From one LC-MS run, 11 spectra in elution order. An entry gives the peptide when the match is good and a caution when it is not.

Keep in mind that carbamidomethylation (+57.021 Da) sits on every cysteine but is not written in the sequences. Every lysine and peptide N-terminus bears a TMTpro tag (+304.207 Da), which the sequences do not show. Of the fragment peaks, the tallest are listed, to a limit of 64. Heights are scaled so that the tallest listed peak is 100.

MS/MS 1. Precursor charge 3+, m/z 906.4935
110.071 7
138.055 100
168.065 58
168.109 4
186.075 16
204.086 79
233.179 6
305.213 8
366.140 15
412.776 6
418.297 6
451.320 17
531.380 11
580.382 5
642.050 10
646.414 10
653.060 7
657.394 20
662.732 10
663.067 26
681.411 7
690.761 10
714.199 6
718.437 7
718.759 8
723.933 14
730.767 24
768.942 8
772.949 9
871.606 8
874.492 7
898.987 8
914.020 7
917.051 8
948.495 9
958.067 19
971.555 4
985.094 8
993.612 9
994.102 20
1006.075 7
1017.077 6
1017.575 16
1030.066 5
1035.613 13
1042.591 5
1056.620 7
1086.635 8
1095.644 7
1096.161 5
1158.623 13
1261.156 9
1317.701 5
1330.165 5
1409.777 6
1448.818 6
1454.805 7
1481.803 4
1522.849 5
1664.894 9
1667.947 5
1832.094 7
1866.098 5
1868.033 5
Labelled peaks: 451.320 [y1 +K], 681.411 [y3 +TE], 418.297 [b1 +L], 531.380 [b2 +I], 646.414 [b3 +D], 874.492 [b5 +NN], 768.942 [b8 2+ +KTE], 138.055 [oxonium HexNAc fragment], 168.065 [oxonium HexNAc-2H2O], 186.075 [oxonium HexNAc-H2O], 204.086 [oxonium HexNAc], 366.140 [oxonium HexHexNAc], 663.067 [Y0 3+], 730.767 [Y1 3+], 994.102 [Y0 2+], 1095.644 [Y1 2+], 305.213 [tag ion]
Peptide: LIDNN[Glycan:HexNAc2Hex2]KTEK
Conf.: good, 90%
Next best: none close
PTMs: an N-glycan of composition HexNAc2Hex2 on N5

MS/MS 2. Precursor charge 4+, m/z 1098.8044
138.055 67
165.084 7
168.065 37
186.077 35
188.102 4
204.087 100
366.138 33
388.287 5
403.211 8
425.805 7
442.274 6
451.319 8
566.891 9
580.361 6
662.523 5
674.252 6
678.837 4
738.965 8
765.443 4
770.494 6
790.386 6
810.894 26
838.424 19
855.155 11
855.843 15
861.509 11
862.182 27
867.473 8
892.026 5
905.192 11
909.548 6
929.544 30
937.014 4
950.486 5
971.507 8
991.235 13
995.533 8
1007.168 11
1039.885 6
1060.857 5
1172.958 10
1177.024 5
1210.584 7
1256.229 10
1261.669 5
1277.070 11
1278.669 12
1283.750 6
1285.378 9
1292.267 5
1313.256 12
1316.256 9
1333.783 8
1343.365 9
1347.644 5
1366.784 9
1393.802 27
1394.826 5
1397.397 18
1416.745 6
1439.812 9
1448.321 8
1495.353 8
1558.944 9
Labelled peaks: nothing assigned
Peptide: none found

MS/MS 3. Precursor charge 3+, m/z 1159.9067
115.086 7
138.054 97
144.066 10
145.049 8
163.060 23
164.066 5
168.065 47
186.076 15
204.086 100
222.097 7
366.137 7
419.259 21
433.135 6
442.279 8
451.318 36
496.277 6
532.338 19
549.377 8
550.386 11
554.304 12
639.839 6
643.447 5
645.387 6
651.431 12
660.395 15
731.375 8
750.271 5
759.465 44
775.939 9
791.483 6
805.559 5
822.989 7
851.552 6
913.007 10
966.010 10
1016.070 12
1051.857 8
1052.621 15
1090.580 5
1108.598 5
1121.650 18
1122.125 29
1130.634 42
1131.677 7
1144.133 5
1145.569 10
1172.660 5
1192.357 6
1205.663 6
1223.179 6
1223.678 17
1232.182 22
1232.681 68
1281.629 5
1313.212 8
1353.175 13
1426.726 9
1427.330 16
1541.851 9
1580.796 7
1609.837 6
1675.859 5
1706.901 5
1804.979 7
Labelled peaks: 451.318 [y1 +K], 550.386 [y2 +V], 651.431 [y3 +T], 851.552 [y5 +SL], 1052.621 [y7 +SN], 419.259 [b1 +N], 532.338 [b2 +L], 660.395 [b3 +Q], 759.465 [b4 +V], 1609.837 [b12], 913.007 [y14-NH3 2+], 1090.580 [b7-NH3], 138.054 [oxonium HexNAc fragment], 144.066 [oxonium HexNAc fragment], 168.065 [oxonium HexNAc-2H2O], 186.076 [oxonium HexNAc-H2O], 204.086 [oxonium HexNAc], 366.137 [oxonium HexHexNAc], 1130.634 [Y0 2+], 1232.182 [Y1 2+], 1232.681 [Y1 2+ isotope]
Peptide: NLQVYN[Glycan:HexNAc2Hex5]ATSNSLTVK isolated at M+1
Conf.: good, 90%
Next best: none close
PTMs: an N-glycan of composition HexNAc2Hex5 on N6

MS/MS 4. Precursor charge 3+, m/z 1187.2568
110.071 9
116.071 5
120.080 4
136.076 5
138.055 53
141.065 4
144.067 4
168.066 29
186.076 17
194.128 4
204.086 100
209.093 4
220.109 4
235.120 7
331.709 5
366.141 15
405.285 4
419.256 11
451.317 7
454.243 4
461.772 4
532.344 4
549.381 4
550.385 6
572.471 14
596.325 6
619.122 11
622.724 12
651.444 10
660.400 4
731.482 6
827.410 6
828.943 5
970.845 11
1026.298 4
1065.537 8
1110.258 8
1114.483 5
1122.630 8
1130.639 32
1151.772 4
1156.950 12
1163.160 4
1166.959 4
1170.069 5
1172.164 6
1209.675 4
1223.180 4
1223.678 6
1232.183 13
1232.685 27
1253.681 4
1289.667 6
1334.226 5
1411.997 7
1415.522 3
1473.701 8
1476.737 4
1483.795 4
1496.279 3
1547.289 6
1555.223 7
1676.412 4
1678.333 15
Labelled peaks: 451.317 [y1 +K], 550.385 [y2 +V], 651.444 [y3 +T], 419.256 [b1 +N], 532.344 [b2 +L], 660.400 [b3 +Q], 1483.795 [y11-H2O], 138.055 [oxonium HexNAc fragment], 144.067 [oxonium HexNAc fragment], 168.066 [oxonium HexNAc-2H2O], 186.076 [oxonium HexNAc-H2O], 204.086 [oxonium HexNAc], 366.141 [oxonium HexHexNAc], 1130.639 [Y0 2+], 1232.183 [Y1 2+], 136.076 [immonium Y], 1232.685 [Y1 2+ isotope]
Peptide: NLQVYN[Glycan:HexNAc4Hex3]ATSNSLTVK isolated at M+1
Conf.: good, 90%
Next best: none close
PTMs: an N-glycan of composition HexNAc4Hex3 on N6

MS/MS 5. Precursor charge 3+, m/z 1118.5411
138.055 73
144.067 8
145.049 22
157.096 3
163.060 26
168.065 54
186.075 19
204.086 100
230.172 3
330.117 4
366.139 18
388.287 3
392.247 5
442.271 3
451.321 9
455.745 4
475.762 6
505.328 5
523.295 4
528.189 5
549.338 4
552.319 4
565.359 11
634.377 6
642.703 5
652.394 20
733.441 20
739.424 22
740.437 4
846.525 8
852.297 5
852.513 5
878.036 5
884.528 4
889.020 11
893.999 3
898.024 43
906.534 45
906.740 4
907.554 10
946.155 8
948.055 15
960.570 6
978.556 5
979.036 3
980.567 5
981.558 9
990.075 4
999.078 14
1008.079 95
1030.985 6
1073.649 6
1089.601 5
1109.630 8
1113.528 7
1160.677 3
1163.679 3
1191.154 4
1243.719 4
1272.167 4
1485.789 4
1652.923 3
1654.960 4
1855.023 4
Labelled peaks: 451.321 [y1 +K], 565.359 [y2 +N], 652.394 [y3 +S], 739.424 [y4 +S], 852.513 [y5 +L], 392.247 [b1 +S], 505.328 [b2 +L], 634.377 [b3 +E], 733.441 [b4 +V], 846.525 [b5 +L], 960.570 [b6 +N], 1073.649 [b7 +L], 1160.677 [b8 +S], 138.055 [oxonium HexNAc fragment], 144.067 [oxonium HexNAc fragment], 168.065 [oxonium HexNAc-2H2O], 186.075 [oxonium HexNAc-H2O], 204.086 [oxonium HexNAc], 366.139 [oxonium HexHexNAc], 528.189 [oxonium Hex2HexNAc], 906.534 [Y0 2+], 1008.079 [Y1 2+], 1109.630 [Y2 2+]
Peptide: SLEVLN[Glycan:HexNAc2Hex7]LSSNK isolated at M+1
Conf.: good, 90%
Next best: none close
PTMs: an N-glycan of composition HexNAc2Hex7 on N6

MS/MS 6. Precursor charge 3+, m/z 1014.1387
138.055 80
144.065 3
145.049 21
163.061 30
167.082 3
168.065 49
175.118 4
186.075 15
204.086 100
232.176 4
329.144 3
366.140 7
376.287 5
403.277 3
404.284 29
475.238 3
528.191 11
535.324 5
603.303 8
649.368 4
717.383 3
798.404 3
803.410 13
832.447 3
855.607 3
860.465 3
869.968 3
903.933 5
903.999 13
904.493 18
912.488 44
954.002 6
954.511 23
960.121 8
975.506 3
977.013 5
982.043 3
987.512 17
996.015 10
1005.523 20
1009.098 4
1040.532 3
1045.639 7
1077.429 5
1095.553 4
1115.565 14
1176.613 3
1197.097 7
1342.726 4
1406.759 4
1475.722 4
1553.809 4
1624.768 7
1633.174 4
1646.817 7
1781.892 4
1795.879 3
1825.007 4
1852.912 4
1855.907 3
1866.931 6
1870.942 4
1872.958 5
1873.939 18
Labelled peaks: 175.118 [y1 +R], 475.238 [y3 +WN], 603.303 [y4 +Q], 803.410 [y6 +SL], 404.284 [b1 +V], 535.324 [b2 +M], 649.368 [b3 +N], 376.287 [a1], 138.055 [oxonium HexNAc fragment], 144.065 [oxonium HexNAc fragment], 168.065 [oxonium HexNAc-2H2O], 186.075 [oxonium HexNAc-H2O], 204.086 [oxonium HexNAc], 366.140 [oxonium HexHexNAc], 528.191 [oxonium Hex2HexNAc], 912.488 [Y0 2+], 1115.565 [Y2 2+]
Peptide: VMN[Glycan:HexNAc2Hex5]STAISLQWNR
Conf.: good, 90%
Next best: none close
PTMs: an N-glycan of composition HexNAc2Hex5 on N3

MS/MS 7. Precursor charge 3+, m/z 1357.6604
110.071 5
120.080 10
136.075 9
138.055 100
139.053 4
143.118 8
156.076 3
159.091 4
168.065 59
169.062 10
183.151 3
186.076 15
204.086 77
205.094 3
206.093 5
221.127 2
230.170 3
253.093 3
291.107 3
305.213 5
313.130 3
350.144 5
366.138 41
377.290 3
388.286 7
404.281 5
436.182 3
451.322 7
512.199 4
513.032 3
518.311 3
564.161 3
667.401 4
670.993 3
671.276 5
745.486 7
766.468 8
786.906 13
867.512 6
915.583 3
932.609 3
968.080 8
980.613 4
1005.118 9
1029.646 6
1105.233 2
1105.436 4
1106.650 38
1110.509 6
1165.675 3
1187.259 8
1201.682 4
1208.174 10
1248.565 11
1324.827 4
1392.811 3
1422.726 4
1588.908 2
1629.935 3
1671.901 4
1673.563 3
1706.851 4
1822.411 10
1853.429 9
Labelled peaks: 451.322 [y1 +K], 667.401 [y3 +TD], 766.468 [y4 +V], 867.512 [y5 +T], 980.613 [y6 +L], 1165.675 [y8 +AN], 404.281 [b1 +V], 745.486 [b4 +DII], 915.583 [b6 +VA], 1029.646 [b7 +N], 1588.908 [y12-NH3], 1324.827 [b10-H2O], 138.055 [oxonium HexNAc fragment], 168.065 [oxonium HexNAc-2H2O], 186.076 [oxonium HexNAc-H2O], 204.086 [oxonium HexNAc], 366.138 [oxonium HexHexNAc], 512.199 [oxonium HexHexNAcFuc], 1005.118 [Y0 2+], 1106.650 [Y1 2+], 1208.174 [Y2 2+], 305.213 [tag ion]
Peptide: VDIIVANLTVTDK carrying about 2061 Da of N-glycan of unsettled composition, taking the precursor as the M+1 isotope peak
Conf.: good, 90%
Next best: none close

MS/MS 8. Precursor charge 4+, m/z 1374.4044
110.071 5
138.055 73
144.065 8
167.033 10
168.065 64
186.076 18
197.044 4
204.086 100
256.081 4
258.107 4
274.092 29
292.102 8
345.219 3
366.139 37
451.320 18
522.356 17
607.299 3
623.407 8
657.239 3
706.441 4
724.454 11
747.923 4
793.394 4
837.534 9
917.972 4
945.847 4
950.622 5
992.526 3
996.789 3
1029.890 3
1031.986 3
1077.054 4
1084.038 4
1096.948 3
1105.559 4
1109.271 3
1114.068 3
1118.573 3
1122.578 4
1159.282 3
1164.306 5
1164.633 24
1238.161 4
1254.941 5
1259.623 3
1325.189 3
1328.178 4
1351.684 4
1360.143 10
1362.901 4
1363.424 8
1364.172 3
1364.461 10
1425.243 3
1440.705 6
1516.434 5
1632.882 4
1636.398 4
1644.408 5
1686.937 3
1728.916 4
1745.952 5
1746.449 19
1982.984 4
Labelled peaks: 451.320 [y1 +K], 522.356 [y2 +A], 623.407 [y3 +T], 724.454 [y4 +T], 837.534 [y5 +L], 950.622 [y6 +L], 706.441 [y4-H2O], 138.055 [oxonium HexNAc fragment], 144.065 [oxonium HexNAc fragment], 168.065 [oxonium HexNAc-2H2O], 186.076 [oxonium HexNAc-H2O], 204.086 [oxonium HexNAc], 274.092 [oxonium NeuAc-H2O], 292.102 [oxonium NeuAc], 366.139 [oxonium HexHexNAc], 657.239 [oxonium HexHexNAcNeuAc], 1164.306 [Y1 3+], 1644.408 [Y0 2+], 1745.952 [Y1 2+], 258.107 [internal EQ], 110.071 [immonium H], 1164.633 [Y1 3+ isotope], 1746.449 [Y1 2+ isotope]
Peptide: MVSHHN[Glycan:HexNAc4Hex5NeuAc2]LTTGATLINEQWLLTTAK isolated at M+2
Conf.: good, 90%
Next best: none close
PTMs: an N-glycan of composition HexNAc4Hex5NeuAc2 on N6

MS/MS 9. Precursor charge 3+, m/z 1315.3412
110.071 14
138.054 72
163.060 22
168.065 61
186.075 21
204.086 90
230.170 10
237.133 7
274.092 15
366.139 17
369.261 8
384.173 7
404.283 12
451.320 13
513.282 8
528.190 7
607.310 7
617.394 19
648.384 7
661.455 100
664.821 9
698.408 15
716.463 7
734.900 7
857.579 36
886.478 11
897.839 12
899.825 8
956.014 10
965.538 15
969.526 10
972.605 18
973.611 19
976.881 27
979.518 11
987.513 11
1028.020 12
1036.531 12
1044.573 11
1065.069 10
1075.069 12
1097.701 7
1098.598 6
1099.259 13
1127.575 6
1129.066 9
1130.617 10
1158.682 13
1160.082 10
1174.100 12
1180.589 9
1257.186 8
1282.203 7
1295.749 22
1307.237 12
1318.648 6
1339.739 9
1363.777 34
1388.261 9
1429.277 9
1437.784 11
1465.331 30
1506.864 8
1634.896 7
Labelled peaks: 451.320 [y1 +K], 661.455 [y3 +PL], 857.579 [y5 +PV], 972.605 [y6 +D], 1158.682 [y7 +W], 1295.749 [y8 +H], 404.283 [b1 +V], 617.394 [b3 +NV], 716.463 [b4 +V], 138.054 [oxonium HexNAc fragment], 168.065 [oxonium HexNAc-2H2O], 186.075 [oxonium HexNAc-H2O], 204.086 [oxonium HexNAc], 366.139 [oxonium HexHexNAc], 528.190 [oxonium Hex2HexNAc], 976.881 [Y1 3+], 1044.573 [Y2 3+], 1098.598 [Y3 3+], 237.133 [internal VH], 110.071 [immonium H], 973.611 [y6 isotope]
Peptide: VNVVN[Glycan:HexNAc2Hex5]STLAEVHWDPVPLK isolated at M+2
Conf.: good, 90%
Next best: none close
PTMs: an N-glycan of composition HexNAc2Hex5 on N5

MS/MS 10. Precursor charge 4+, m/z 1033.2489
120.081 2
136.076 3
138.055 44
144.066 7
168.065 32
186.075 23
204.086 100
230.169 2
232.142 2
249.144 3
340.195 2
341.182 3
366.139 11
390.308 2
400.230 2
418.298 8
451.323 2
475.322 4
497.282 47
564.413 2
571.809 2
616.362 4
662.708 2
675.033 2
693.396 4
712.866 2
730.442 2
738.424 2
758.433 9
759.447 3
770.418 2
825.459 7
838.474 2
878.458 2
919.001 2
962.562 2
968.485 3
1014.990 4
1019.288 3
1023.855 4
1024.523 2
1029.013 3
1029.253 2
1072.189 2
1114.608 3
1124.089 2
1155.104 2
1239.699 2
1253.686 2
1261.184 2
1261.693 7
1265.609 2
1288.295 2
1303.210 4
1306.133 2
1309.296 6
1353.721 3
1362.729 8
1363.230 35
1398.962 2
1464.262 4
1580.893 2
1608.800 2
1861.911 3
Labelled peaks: 232.142 [y2 +GR], 400.230 [y4 +PA], 497.282 [y5 +P], 249.144 [y5 2+], 738.424 [y8 +GAL], 825.459 [y9 +S], 418.298 [b1 +I], 475.322 [b2 +G], 758.433 [b5 +PGE], 390.308 [a1], 730.442 [a5], 138.055 [oxonium HexNAc fragment], 144.066 [oxonium HexNAc fragment], 168.065 [oxonium HexNAc-2H2O], 186.075 [oxonium HexNAc-H2O], 204.086 [oxonium HexNAc], 366.139 [oxonium HexHexNAc], 1261.184 [Y0 2+], 1362.729 [Y1 2+], 1464.262 [Y2 2+]
Peptide: IGPGEPLELLCNVSGALPPAGR, glycosylated (about 1607 Da of glycan, composition uncertain), taking the precursor as the M+2 isotope peak
Conf.: good, 90%
Next best: none close

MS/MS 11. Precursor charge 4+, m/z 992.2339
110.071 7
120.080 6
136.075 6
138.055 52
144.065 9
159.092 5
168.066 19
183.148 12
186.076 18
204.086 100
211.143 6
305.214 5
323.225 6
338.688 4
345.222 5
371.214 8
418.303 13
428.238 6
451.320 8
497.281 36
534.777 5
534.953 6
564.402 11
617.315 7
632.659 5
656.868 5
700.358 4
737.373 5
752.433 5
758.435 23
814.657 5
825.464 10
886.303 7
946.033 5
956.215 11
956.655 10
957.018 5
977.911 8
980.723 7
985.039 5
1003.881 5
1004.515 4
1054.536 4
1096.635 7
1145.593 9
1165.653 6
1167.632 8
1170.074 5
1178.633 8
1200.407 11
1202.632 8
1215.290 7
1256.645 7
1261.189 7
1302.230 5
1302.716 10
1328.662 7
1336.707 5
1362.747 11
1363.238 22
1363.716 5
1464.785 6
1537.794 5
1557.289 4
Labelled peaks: nothing assigned
Peptide: no reliable match

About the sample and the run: Organism(s): Homo sapiens. Experimental condition: run type: fraction series; material: spinal cord tissue; extract: high-pH reversed-phase peptide fraction; fraction: 06. Protein digestion was performed with trypsin. Setup: Orbitrap Astral, HCD.